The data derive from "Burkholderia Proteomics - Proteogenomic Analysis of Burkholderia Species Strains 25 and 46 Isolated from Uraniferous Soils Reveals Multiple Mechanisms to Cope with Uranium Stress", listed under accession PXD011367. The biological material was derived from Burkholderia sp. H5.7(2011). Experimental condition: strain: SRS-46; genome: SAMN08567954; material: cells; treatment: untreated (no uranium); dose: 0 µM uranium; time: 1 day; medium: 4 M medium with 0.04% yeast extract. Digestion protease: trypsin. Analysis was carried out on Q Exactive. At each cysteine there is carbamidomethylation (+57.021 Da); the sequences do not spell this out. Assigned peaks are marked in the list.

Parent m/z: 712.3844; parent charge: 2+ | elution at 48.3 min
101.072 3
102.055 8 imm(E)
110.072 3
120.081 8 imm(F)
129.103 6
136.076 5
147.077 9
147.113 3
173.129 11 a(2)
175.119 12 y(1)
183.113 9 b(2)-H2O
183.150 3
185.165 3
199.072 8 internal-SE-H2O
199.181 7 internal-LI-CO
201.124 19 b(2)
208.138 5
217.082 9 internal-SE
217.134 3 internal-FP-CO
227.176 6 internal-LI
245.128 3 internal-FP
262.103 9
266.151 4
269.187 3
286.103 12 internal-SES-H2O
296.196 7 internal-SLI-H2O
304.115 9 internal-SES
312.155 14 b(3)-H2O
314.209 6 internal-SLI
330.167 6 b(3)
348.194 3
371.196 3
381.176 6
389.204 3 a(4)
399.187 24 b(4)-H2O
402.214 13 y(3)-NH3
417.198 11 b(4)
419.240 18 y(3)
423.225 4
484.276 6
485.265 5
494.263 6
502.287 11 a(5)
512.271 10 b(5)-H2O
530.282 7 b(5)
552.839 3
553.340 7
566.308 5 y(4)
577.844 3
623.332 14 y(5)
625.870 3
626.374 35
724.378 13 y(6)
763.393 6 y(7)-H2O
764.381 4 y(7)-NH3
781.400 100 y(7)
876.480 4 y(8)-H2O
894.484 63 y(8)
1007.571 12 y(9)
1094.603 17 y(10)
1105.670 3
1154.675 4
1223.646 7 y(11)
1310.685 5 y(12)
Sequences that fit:
1) LSESLIGTGFPFR (prob. 0.99)
PTMs: none; Molecular formula: C66H102N16O19; Intensity explained: 78%